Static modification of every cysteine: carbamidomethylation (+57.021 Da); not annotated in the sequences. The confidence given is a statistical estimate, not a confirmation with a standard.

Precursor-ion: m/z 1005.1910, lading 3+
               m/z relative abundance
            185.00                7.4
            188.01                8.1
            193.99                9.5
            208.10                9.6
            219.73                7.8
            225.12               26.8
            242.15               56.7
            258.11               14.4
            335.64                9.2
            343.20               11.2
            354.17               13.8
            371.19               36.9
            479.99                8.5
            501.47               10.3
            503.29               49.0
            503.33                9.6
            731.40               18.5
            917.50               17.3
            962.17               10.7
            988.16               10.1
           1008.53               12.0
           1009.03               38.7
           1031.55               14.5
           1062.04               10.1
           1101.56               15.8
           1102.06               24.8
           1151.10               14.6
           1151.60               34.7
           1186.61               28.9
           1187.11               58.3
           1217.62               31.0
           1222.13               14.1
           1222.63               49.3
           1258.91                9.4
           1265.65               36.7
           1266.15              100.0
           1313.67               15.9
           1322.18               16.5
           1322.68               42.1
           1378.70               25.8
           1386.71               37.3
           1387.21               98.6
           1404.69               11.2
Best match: LQELSAAVADLERLTADWNSVIDTNLR (very high, 99%)
Molecular formula: C130H213N37O45; Theoretical neutral mass: 3012.5516 Da; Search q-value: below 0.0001; Organism: Chaetomium thermophilum; Precursor neutral mass: 3012.551 Da
Peaks accounted for: b2-NH3 (225.12); b2 (242.15); internal QE (258.11); a3 (343.20); b3-NH3 (354.17); b3 (371.19); y4 (503.29); y6 (731.40); y8 (917.50); y17 2+ (1008.53); y9 (1031.55); y19 2+ (1101.56); y19 2+ 13C (1102.06); y20 2+ (1151.10); y20 2+ 13C (1151.60); y21 2+ (1186.61); y21 2+ 13C (1187.11); y10 (1217.62); y22 2+ (1222.13); b12-H2O (1222.63); y23 2+ (1265.65); y23 2+ 13C (1266.15); y24-NH3 2+ (1313.67); y24 2+ (1322.18); y24 2+ 13C (1322.68); y25 2+ (1386.71); y25 2+ 13C (1387.21)

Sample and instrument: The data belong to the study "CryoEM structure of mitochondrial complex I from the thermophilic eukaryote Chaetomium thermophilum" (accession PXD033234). The sample under study is from Thermochaetoides thermophila. Sample conditions: material: purified mitochondrial complex I. Protein digestion was performed with trypsin. Instrument and fragmentation method: Orbitrap Fusion Lumos, HCD.